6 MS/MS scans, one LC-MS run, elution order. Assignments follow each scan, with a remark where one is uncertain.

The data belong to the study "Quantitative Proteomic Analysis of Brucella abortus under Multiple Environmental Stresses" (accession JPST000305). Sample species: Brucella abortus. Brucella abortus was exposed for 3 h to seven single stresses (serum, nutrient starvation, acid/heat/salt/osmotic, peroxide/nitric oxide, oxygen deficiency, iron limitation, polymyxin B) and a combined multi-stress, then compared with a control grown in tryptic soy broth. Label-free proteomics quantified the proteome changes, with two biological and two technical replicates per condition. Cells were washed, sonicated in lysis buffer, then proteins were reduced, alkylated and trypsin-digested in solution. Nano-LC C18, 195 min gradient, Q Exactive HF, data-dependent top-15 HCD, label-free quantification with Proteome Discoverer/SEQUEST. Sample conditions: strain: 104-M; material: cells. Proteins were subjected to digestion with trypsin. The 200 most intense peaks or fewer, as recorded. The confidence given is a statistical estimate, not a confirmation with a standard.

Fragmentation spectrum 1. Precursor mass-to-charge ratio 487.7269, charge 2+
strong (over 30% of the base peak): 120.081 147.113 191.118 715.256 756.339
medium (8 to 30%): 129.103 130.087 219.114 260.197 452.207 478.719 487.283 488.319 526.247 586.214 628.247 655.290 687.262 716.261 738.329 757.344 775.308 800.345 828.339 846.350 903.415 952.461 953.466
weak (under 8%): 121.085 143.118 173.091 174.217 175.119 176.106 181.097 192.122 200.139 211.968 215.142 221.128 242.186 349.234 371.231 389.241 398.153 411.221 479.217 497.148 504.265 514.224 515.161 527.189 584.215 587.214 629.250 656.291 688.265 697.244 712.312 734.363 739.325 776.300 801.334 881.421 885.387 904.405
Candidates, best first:
* AFTEDELK and a sodium ion in place of a proton (+21.982 Da), position not fixed by the fragments - probable
Taxon: Brucella abortus; Neutral mass: 973.439 Da
What each peak is: 120.08 (F immonium) | 121.09 (F immonium M+1) | 129.10 (y1-H2O) | 130.09 (y1-NH3) | 147.11 (y1) | 191.12 (a2) | 192.12 (a2 M+1) | 219.11 (b2) | 242.19 (y2-H2O) | 260.20 (y2) | 371.23 (y3-H2O) | 389.24 (y3) | 452.21 (y7(2+)) | 478.72 (precursor-H2O(2+)) | 479.22 (precursor-H2O(2+) M+1) | 497.15 (TED(na)E internal) | 526.25 (y4) | 586.21 (b5) | 587.21 (b5 M+1) | 655.29 (y5) | 656.29 (y5 M+1) | 687.26 (a6) | 688.27 (a6 M+1) | 697.24 (b6-H2O) | 715.26 (b6) | 716.26 (b6 M+1) | 738.33 (y6-H2O) | 756.34 (y6) | 757.34 (y6 M+1) | 800.35 (a7) | 828.34 (b7) | 885.39 (y7-H2O) | 903.42 (y7)

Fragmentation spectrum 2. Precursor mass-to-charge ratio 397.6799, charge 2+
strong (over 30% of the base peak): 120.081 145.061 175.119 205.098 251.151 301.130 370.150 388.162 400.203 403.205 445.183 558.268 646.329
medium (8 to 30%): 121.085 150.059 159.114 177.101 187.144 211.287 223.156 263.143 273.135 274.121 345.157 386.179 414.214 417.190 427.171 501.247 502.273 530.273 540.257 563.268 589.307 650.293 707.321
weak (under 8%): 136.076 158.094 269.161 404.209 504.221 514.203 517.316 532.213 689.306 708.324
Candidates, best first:
* SGSYHLM - confident
Modifications: none; Explained intensity: 42%; Taxon: Brucella abortus; Neutral mass: 793.345 Da; Peptide ends: one end was not made by the enzyme; Stretches of unproven order: none
What each peak is: 136.08 (Y immonium) | 145.06 (b2) | 150.06 (y1) | 263.14 (y2) | 345.16 (y6-H2O(2+)) | 370.15 (SYH-H2O internal) | 388.16 (SYH internal) | 400.20 (y3) | 414.21 (YHL internal) | 445.18 (GSYH internal) | 501.25 (SYHL internal) | 504.22 (a5) | 514.20 (b5-H2O) | 532.21 (b5) | 563.27 (y4) | 650.29 (y5) | 689.31 (y6-H2O) | 707.32 (y6) | 708.32 (y6 M+1)

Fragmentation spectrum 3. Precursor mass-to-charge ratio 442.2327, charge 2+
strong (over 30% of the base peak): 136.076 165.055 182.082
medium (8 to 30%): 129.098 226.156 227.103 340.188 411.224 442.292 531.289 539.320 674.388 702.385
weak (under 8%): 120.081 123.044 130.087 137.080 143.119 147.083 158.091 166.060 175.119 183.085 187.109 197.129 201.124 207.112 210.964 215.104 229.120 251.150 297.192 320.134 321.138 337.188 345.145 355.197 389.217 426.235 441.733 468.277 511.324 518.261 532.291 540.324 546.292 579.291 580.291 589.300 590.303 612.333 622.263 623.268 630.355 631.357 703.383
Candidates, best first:
* KPEIAYY - probable
Modifications: none; Explained intensity: 59%; Taxon: Brucella abortus; Neutral mass: 882.451 Da; Peptide ends: one end was not made by the enzyme; Stretches of unproven order: K1-P2
What each peak is: 136.08 (Y immonium) | 137.08 (Y immonium M+1) | 182.08 (y1) | 183.09 (y1 M+1) | 226.16 (b2) | 227.10 (PE internal) | 337.19 (b3-H2O) | 340.19 (PEI internal) | 345.15 (y2) | 355.20 (b3) | 411.22 (PEIA internal) | 468.28 (b4) | 511.32 (a5) | 539.32 (b5) | 540.32 (b5 M+1) | 674.39 (a6) | 702.39 (b6) | 703.38 (b6 M+1)

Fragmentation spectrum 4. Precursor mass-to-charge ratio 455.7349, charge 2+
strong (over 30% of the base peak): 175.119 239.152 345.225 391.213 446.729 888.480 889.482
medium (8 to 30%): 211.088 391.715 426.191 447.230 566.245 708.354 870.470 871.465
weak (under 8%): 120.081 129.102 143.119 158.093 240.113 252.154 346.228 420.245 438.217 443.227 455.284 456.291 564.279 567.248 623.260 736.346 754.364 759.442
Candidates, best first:
* ESLVDGIR + a sodium ion in place of a proton (+21.982 Da) (site open) - probable
Taxon: Brucella abortus; Neutral mass: 909.455 Da
What each peak is: 158.09 (y1-NH3) | 175.12 (y1) | 345.23 (y3) | 346.23 (y3 M+1) | 443.23 (y4-NH3) | 446.73 (precursor-H2O(2+)) | 447.23 (precursor-H2O(2+) M+1) | 566.25 (b5) | 567.25 (b5 M+1) | 623.26 (b6) | 708.35 (a7) | 736.35 (b7) | 759.44 (y7)

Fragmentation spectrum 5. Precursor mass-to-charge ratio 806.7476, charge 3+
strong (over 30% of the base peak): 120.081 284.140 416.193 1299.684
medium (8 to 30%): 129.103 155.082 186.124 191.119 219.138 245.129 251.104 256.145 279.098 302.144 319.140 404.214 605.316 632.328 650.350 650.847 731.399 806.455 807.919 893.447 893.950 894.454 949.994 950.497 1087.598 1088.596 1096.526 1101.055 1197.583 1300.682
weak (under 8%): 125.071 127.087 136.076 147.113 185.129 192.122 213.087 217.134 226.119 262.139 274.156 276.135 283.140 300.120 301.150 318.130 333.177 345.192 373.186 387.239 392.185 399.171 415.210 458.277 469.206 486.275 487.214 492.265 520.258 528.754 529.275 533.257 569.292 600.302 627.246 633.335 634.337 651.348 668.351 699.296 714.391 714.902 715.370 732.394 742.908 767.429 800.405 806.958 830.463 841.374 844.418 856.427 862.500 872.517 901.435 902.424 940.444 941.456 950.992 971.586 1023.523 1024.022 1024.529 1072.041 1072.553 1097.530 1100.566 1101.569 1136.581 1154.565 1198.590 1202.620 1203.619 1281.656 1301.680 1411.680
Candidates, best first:
* FAGPFLGEDGKPN(deam)GSLVVVEAADK - confident
Modifications: deamidation on N13; Explained intensity: 47%; Taxon: Brucella abortus; Neutral mass: 2417.221 Da; Stretches of unproven order: F1-A2, G7-E8, G14-L16
What each peak is: 120.08 (F immonium) | 129.10 (y1-H2O) | 147.11 (y1) | 191.12 (a2) | 192.12 (a2 M+1) | 226.12 (AGP internal) | 262.14 (y2) | 276.14 (b3) | 301.15 (DGK internal) | 333.18 (y3) | 345.19 (a4) | 373.19 (b4) | 404.21 (y4) | 492.27 (a5) | 520.26 (b5) | 533.26 (y5) | 569.29 (PN(deam)GSLV internal) | 600.30 (b12-NH3(2+)) | 632.33 (y6) | 633.34 (y6 M+1) | 634.34 (y6 M+2) | 650.35 (y13(2+)) | 650.85 (y13(2+) M+1) | 651.35 (y13(2+) M+2) | 714.39 (y14(2+)) | 731.40 (y7) | 742.91 (y15(2+)) | 800.41 (y16(2+)) | 830.46 (y8) | 844.42 (b17(2+)) | 856.43 (y17-NH3(2+)) | 893.45 (y18(2+)) | 893.95 (y18(2+) M+1) | 894.45 (y18(2+) M+2) | 949.99 (y19(2+)) | 950.50 (y19(2+) M+1) | 950.99 (y19(2+) M+2) | 1023.52 (y20(2+)) | 1024.02 (y20(2+) M+1) | 1024.53 (y20(2+) M+2) | 1072.04 (y21(2+)) | 1087.60 (y11) | 1088.60 (y11 M+1) | 1100.57 (y22(2+)) | 1136.58 (b23(2+)) | 1202.62 (y12) | 1203.62 (y12 M+1) | 1281.66 (y13-H2O) | 1299.68 (y13) | 1300.68 (y13 M+1) | 1301.68 (y13 M+2)

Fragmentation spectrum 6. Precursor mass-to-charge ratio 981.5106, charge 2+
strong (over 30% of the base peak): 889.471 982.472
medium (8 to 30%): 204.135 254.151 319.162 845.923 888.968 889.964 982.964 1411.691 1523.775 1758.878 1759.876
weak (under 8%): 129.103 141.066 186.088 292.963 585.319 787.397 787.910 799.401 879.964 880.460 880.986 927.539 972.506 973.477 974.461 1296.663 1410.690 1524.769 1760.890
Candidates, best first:
* ANPGVLNQWLAGVTTVDGK + a sodium ion in place of a proton (+21.982 Da) (site open) - possible
Neutral mass: 1961.007 Da
What each peak is: 129.10 (y1-H2O) | 186.09 (b2) | 204.14 (y2) | 254.15 (PGV internal) | 879.96 (y17-H2O(2+)) | 880.46 (y17-NH3(2+)) | 888.97 (y17(2+)) | 889.47 (y17(2+) M+1) | 972.51 (precursor-H2O(2+)) | 1296.66 (y12) | 1410.69 (y13) | 1523.78 (y14) | 1524.77 (y14 M+1) | 1758.88 (b17) | 1759.88 (b17 M+1) | 1760.89 (b17 M+2)